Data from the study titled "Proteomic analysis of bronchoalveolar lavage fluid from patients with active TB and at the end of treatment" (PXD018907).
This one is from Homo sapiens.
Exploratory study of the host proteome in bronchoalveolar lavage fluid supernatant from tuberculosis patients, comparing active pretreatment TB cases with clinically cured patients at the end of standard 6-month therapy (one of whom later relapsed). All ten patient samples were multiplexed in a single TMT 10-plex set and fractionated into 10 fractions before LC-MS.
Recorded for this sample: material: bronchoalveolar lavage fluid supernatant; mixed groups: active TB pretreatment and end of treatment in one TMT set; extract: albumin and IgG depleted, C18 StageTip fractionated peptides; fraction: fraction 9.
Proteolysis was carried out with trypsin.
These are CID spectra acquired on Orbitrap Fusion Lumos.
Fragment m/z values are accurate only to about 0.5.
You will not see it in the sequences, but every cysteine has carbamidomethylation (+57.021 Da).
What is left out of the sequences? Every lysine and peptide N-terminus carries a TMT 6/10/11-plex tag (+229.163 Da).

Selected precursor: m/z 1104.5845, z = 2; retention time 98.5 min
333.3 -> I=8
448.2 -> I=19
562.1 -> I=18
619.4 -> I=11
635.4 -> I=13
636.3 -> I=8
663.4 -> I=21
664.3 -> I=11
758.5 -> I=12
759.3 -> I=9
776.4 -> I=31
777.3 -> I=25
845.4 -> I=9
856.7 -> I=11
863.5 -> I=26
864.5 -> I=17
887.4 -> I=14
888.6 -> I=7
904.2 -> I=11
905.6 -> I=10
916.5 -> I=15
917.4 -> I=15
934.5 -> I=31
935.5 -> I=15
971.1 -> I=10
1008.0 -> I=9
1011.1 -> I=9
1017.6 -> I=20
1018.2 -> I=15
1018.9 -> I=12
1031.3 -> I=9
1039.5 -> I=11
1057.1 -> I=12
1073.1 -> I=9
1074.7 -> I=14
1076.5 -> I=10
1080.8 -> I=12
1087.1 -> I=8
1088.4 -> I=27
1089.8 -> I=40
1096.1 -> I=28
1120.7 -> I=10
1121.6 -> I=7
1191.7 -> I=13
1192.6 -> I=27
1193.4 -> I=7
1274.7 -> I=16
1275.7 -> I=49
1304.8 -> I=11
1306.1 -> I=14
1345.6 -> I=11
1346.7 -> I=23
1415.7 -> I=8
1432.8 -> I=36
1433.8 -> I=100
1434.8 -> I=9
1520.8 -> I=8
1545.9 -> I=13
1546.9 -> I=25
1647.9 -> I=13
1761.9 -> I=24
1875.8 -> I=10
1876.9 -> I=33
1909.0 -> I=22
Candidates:
* AFNTISAWALQSGALDASR, probability 0.99
Modifications: only the fixed ones | Molecular formula: C95[13C]4H155N26[15N]O30 | Precursor error: +0.3 ppm | Explained intensity: 41% | Cleavages seen: 9 of 18 | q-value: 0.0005 | Source protein: Metalloreductase STEAP4 (STEAP4, Q687X5) | Residues: 133-151 | Species: Homo sapiens | Order not fixed by the main ion series: A1-N3, I5-S6, Q11-A14, L15-D16, A17-R19
Peak assignments: y3 333.3; y4 or b2 448.2; b3 562.1; a4 635.4; b4 663.4; b4 isotope 664.3; b5-H2O 758.5; y8 or b5 776.4; b6-H2O 845.4; b6 863.5; b6 isotope 864.5; y9-NH3 887.4; y9-NH3 isotope 888.6; b7-H2O 916.5; b7 934.5; b7 isotope 935.5; y10 1017.6; y11 1088.4; b8 1120.7; b8 isotope 1121.6; b9 1191.7; y12 1274.7; b10 1304.8; y13 1345.6; y14 or b11 1432.8; y15 1545.9; b14 1647.9; b16 1875.8